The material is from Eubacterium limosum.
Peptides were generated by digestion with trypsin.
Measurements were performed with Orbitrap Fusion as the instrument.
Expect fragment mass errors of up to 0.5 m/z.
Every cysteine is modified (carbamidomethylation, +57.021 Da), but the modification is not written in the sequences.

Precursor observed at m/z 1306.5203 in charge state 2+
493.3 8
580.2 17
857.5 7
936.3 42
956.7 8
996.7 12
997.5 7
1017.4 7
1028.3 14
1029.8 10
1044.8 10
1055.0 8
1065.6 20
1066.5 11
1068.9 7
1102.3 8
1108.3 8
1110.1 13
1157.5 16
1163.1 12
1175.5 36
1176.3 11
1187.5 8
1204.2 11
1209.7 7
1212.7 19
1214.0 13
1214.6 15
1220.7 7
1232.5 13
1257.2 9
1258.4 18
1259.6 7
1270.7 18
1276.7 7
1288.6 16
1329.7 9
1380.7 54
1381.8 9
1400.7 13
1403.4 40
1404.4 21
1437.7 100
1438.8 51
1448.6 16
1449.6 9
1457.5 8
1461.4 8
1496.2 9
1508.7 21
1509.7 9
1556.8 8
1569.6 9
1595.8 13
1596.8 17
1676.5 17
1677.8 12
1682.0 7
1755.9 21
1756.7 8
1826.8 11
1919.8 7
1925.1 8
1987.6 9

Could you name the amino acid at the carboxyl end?
Arginine (R)

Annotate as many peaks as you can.
493.3 y_4; 580.2 y_5; 936.3 y_9; 1065.6 y_10; 1212.7 y_11; 1380.7 y_13; 1437.7 y_14; 1508.7 y_15; 1595.8 y_16; 1755.9 y_17; 1826.8 y_18; 1044.8 y_20++; 1110.1 y_21++; 857.5 b_7; 1017.4 b_8; 1175.5 b_10; 1232.5 b_11; 1400.7 b_13; 1919.8 b_18; 1157.5 b_10-H2O; 1214.6 b_11-H2O; 1066.5 y_10 M+1; 1176.3 b_10 M+1; 1381.8 y_13 M+1; 1438.8 y_14 M+1; 1509.7 y_15 M+1; 1756.7 y_17 M+1

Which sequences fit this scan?
#1 DFMMTCACSAGPAFEGGEISCGTR (0.99)

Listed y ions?
y4, y5, y9, y10, y11, y13, y14, y15, y16, y17, y18, y20 and y21.

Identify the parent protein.
Ferredoxin (B2M23_08375, A0AAC9QTU0), residues 398 to 421; it is shared, with other genes numbering 3.

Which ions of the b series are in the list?
b7, b8, b10, b11, b13 and b18.